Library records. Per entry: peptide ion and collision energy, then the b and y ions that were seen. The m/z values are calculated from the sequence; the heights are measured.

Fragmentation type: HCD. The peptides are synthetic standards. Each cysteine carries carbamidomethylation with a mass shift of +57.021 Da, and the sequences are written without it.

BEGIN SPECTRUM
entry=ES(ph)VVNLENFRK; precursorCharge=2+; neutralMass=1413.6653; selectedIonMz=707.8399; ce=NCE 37
920.495: 999 y7 / 693.368: 519 y5 / 1019.563: 450 y8 / 806.452: 420 y6 / 564.325: 290 y4
450.282: 70 y3 / 460.751: 70 y7++ / 510.285: 60 y8++ / 303.214: 50 y2 / 297.048: 40 b2
403.730: 30 y6++ / 1118.632: 30 y9 / 147.113: 20 y1 / 396.117: 10 b3
END SPECTRUM

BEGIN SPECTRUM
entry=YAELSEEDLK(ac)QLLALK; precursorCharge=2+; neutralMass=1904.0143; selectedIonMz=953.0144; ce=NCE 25
1428.794: 999 y12 / 364.150: 769 b3 / 331.234: 669 y3 / 1212.720: 519 y10 / 1341.762: 470 y11
1083.677: 430 y9 / 855.566: 340 y7 / 477.234: 320 b4 / 444.318: 310 y4 / 235.108: 300 b2
260.197: 260 y2 / 685.461: 250 y6 / 147.113: 220 y1 / 557.402: 200 y5 / 1541.879: 190 y13
835.964: 170 y14++ / 968.650: 170 y8 / 1574.795: 170 b13 / 1461.711: 160 b12 / 564.266: 120 b5
771.443: 120 y13++ / 822.352: 120 b7 / 1220.568: 120 b10 / 693.309: 110 b6 / 1050.463: 100 b9
1348.627: 90 b11 / 937.379: 80 b8 / 787.901: 50 b13++ / 731.359: 40 b12++ / 714.901: 30 y12++
823.420: 30 b14++ / 1670.921: 30 y14
END SPECTRUM

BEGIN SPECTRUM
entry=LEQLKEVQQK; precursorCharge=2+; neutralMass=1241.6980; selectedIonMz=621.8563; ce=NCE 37
741.414: 999 b6 / 502.298: 849 y4 / 371.193: 789 b3 / 147.113: 779 y1 / 840.483: 739 b7
243.134: 639 b2 / 275.171: 599 y2 / 403.230: 519 y3 / 631.341: 500 y5 / 612.372: 450 b5
968.541: 350 b8 / 484.277: 130 b4
END SPECTRUM

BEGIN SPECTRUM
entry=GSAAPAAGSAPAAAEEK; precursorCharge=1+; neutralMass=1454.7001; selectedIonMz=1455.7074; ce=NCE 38
715.362: 999 y7 / 384.188: 460 b5 / 547.272: 440 y5 / 476.235: 430 y4 / 455.225: 390 b6
276.155: 260 y2 / 287.135: 240 b4 / 405.198: 230 y3 / 216.098: 200 b3 / 526.262: 200 b7
618.309: 160 y6 / 147.113: 150 y1 / 786.399: 150 y8 / 1169.580: 90 y13 / 670.315: 70 b9
873.431: 70 y9 / 930.453: 60 y10 / 1001.490: 50 y11 / 145.061: 20 b2
END SPECTRUM

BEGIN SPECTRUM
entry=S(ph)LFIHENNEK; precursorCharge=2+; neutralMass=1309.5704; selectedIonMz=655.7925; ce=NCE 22
770.343: 999 y6 / 515.751: 789 y8++ / 883.427: 589 y7 / 428.158: 500 b3 / 572.293: 470 y9++
633.284: 380 y5 / 442.217: 170 y7++ / 147.113: 160 y1 / 504.241: 160 y4 / 678.301: 130 b5
1164.472: 120 b9 / 541.242: 90 b4 / 1030.495: 90 y8 / 807.344: 80 b6 / 276.155: 70 y2
281.090: 70 b2 / 385.675: 60 y6++ / 390.198: 50 y3 / 1035.430: 40 b8 / 582.740: 30 b9++
921.387: 30 b7
END SPECTRUM

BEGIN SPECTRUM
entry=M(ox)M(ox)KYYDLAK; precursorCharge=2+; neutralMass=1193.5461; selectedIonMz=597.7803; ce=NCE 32
147.113: 999 y1 / 772.388: 907 y6 / 218.150: 676 y2 / 331.234: 645 y3 / 900.483: 645 y7
609.324: 338 y5 / 864.327: 261 b6 / 295.078: 230 b2 / 446.261: 184 y4 / 524.263: 169 y8++
423.173: 108 b3 / 432.667: 108 b6++ / 450.745: 108 y7++ / 586.236: 92 b4 / 977.411: 92 b7
489.209: 77 b7++ / 749.300: 61 b5 / 1048.448: 61 b8 / 386.697: 46 y6++ / 1047.518: 46 y8
END SPECTRUM

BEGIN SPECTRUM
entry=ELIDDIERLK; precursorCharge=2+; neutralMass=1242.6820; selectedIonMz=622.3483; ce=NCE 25
501.285: 999 y8++ / 888.479: 989 y7 / 243.134: 929 b2 / 1001.563: 569 y8 / 773.452: 430 y6
557.827: 370 y9++ / 658.425: 360 y5 / 545.341: 250 y4 / 416.298: 220 y3 / 147.113: 140 y1
586.272: 140 b5 / 1097.584: 140 b9 / 356.218: 130 b3 / 471.245: 130 b4 / 387.229: 120 y6++
444.743: 120 y7++ / 260.197: 90 y2 / 984.500: 80 b8 / 492.753: 50 b8++ / 699.356: 30 b6
828.399: 20 b7 / 329.716: 10 y5++
END SPECTRUM